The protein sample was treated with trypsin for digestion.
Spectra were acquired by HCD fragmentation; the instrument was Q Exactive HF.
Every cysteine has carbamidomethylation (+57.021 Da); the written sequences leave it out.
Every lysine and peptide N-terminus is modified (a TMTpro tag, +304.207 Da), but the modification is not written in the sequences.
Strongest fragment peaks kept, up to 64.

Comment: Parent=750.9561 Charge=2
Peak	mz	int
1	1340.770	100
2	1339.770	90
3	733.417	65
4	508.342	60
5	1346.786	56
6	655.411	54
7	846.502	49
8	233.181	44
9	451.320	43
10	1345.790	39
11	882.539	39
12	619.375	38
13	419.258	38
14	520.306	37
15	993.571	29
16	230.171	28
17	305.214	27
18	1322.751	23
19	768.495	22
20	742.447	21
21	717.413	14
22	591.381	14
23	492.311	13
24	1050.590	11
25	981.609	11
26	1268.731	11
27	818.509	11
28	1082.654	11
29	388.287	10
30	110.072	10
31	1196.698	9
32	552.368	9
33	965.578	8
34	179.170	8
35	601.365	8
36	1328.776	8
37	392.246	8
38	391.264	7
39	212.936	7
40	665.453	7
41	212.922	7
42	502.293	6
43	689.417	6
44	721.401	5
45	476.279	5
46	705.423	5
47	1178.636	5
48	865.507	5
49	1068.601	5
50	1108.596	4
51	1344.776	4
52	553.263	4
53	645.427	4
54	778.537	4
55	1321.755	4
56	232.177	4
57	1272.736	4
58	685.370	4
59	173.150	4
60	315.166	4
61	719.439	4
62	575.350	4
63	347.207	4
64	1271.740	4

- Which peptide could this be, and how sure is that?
  - NTVNLFGK 99%

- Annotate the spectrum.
  305.214 is intact tag; 315.166 is int TVN; 391.264 is a1; 419.258 is b1; 451.320 is y1; 492.311 is a2; 502.293 is b2-H2O; 508.342 is y2; 520.306 is b2; 591.381 is a3; 601.365 is b3-H2O; 619.375 is b3; 655.411 is y3; 705.423 is a4; 733.417 is b4; 742.447 is prec-NH3++; 768.495 is y4; 818.509 is a5; 846.502 is b5; 865.507 is y5-NH3; 882.539 is y5; 965.578 is a6; 981.609 is y6; 993.571 is b6; 1050.590 is b7; 1082.654 is y7

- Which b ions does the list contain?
  b1, b2, b3, b4, b5, b6 and b7.

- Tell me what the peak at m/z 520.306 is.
  m/z 520.306 is identified as b2, representing the first 2 residues (NT), charge 1+.

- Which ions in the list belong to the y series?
  y1, y2, y3, y4, y5, y6 and y7.